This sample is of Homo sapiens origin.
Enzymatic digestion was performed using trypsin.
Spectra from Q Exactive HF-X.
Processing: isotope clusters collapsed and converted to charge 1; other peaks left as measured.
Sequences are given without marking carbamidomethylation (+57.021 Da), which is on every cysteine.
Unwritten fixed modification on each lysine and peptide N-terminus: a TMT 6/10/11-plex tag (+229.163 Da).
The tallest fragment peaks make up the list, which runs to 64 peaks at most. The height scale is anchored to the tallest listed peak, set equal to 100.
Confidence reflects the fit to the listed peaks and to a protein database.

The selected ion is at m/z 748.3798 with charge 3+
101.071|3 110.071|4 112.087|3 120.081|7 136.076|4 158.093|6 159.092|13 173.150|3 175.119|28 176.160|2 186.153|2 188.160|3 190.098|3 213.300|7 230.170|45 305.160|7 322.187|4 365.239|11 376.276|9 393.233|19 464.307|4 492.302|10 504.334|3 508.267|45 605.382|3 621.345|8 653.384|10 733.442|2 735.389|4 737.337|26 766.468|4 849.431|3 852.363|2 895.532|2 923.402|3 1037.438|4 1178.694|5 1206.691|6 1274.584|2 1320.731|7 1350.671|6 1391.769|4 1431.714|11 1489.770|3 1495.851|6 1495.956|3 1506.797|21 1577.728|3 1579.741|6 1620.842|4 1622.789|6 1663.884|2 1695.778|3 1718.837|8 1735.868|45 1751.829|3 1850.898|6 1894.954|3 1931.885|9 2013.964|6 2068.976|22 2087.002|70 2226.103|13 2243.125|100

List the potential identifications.
YVENNKNADNDWFR (confident)

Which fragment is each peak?
2243.125 precursor+, 1735.868 b11+, 230.170 tag ion, 508.267 y3+, 175.119 y1+, 737.337 y5+, 1506.797 b9+, 393.233 b1+, 159.092 immonium W, 365.239 a1+, 492.302 b2+, 1718.837 b11-NH3+, 621.345 b3+, 120.081 immonium F, 305.160 y2-NH3+, 1320.731 b7+, 1850.898 y13+, 1206.691 b6+, 1622.789 y11+, 158.093 y1-NH3+, 1178.694 a6+, 1620.842 b10+, 1391.769 b8+, 464.307 a2+, 735.389 b4+, 1037.438 y8+, 322.187 y2+, 136.076 immonium Y, 1751.829 y12+, 849.431 b5+, 1489.770 b9-NH3+, 112.087 immonium R-NH3, 923.402 y7+, 852.363 y6+